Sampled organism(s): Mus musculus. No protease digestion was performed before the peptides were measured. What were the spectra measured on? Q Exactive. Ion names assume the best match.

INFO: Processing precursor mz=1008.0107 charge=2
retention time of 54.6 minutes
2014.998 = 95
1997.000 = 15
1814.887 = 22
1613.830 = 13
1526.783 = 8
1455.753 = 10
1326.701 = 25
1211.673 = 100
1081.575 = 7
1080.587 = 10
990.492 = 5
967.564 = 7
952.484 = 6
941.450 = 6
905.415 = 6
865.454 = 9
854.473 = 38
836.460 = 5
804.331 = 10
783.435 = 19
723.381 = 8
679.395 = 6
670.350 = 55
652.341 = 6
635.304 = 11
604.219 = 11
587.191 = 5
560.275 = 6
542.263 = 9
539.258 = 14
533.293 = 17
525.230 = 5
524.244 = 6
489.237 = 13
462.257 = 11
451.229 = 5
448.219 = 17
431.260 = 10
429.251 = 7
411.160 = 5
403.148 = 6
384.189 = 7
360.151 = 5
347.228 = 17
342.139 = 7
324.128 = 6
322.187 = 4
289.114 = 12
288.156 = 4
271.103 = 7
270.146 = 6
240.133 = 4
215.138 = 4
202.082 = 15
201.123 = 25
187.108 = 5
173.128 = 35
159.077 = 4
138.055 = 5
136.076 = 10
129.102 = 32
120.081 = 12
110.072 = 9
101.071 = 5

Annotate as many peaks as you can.
y(3) +SKL 347.228
y(4) +D 462.257
y(5) +A 533.293
y(6) +H 670.350
y(7) +I 783.435
y(8) +A 854.473
y(9) +I 967.564
y(11) +PF 1211.673
y(12) +D 1326.701
y(13) +E 1455.753
y(14) +A 1526.783
y(15) +S 1613.830
y(17) +SN 1814.887
b(2) +SI 201.123
b(3) +S 288.156
b(5) +NS 489.237
b(6) +A 560.275
b(8) +ED 804.331
y(6)-18 652.341
y(8)-18 836.460
b(3)-18 270.146
b(4)-18 384.189
b(6)-18 542.263
a(2) 173.128
precursor 2014.998
int(SA) 159.077
int(SN) 202.082
int(SNS-18) 271.103
int(SNS) 289.114
int(AIH) 322.187
int(HAD) 324.128
int(SNSA) 360.151
int(SAED) 403.148
int(HADS) 411.160
int(PFIA) 429.251
int(PFIAIH) 679.395
Imm-H 110.072
Imm-F 120.081

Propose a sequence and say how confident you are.
SISNSAEDPFIAIHADSKL
P(correct): 99%

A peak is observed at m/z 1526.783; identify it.
m/z 1526.783 = y(14); the last 14 residues (AEDPFIAIHADSKL), charge 1+.